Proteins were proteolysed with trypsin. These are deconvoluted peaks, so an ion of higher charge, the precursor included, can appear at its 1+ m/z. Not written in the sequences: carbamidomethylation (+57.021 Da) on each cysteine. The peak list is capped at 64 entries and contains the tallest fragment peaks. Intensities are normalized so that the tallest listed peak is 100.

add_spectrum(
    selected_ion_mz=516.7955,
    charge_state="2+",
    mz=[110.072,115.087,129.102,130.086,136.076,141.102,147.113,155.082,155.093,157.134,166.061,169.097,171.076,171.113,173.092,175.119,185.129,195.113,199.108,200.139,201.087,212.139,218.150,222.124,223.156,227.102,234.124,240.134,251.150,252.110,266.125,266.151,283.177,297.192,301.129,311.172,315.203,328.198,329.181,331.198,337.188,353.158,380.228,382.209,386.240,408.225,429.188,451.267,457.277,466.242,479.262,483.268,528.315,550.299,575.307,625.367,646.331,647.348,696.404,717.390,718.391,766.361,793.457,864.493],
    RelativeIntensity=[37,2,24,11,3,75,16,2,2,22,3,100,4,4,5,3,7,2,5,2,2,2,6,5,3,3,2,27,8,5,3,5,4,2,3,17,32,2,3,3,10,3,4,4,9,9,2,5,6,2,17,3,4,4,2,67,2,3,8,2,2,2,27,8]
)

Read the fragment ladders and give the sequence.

The precursor at m/z 516.7955 with charge 2+ has a neutral mass of 1031.576 Da.

Beginning at water plus a proton (19.018), read the y ions from the C-terminus:
y1 147.113: +128.095 = K
y2 218.150: +71.037 = A
y3 315.203: +97.053 = P
y4 386.240: +71.037 = A
y5 457.277: +71.037 = A
y6 528.315: +71.038 = A
y7 625.367: +97.052 = P
y8 696.404: +71.037 = A
y9 793.457: +97.053 = P
y10 864.493: +71.036 = A
What is left from the last y ion to MH+: 168.09 = a gap that fits A + P (order open)

From a start of one proton (1.007), the b ions read from the N-terminal end:
b2 169.097: +168.090 = a gap that fits A + P (order open)
b3 240.134: +71.037 = A
b4 337.188: +97.054 = P
b5 408.225: +71.037 = A
b(n) 647.348: +239.123 = residues not identified by this step
b(n) 718.391: +71.043 = A
How far from the last b ion to MH+ minus water? 296.18 = residues not identified by this step

Together the steps give [168.090]APAPAAAPAK, with each open stretch written as its mass.

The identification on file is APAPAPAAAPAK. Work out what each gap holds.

AP accounts for the 168.090 gap (calc. 168.090).
The whole peptide comes to 1031.576 Da, against 1031.576 measured.

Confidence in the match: secure
Explained peaks: 169.10: b2+, 141.10: a2+, 625.37: y7+, 315.20: y3+, 240.13: b3+, 793.46: y9+, 129.10: y1-H2O+, 311.17: internal APAA, 479.26: internal PAPAAA, 147.11: y1+, 130.09: y1-NH3+, 337.19: b4+, 408.23: b5+, 386.24: y4+, 864.49: y10+, 696.40: y8+, 218.15: y2+, 457.28: y5+, 222.12: b3-H2O+, 266.15: internal PAP, 528.32: y6+, 380.23: a5+, 647.35: b8+, 297.19: y3-H2O+, 718.39: b9+, 212.14: a3+, 200.14: y2-H2O+